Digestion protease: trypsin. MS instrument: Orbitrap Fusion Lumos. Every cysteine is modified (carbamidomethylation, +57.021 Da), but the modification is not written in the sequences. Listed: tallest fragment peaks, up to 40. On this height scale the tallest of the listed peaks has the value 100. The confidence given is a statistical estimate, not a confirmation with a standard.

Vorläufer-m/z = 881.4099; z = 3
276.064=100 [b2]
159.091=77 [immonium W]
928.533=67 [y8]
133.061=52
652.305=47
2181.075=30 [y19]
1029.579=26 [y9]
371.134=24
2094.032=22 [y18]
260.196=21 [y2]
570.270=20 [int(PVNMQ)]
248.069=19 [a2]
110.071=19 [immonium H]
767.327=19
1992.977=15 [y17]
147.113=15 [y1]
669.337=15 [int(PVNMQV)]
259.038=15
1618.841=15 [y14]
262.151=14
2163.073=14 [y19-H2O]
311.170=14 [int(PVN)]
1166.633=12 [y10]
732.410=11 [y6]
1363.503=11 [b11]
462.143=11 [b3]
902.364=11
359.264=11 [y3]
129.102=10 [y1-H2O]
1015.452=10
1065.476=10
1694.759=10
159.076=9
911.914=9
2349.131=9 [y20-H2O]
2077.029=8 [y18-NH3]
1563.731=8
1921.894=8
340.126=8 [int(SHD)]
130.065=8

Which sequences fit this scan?
DCWSTCTLSHDIHTPVNMQVLK (prob. 99%)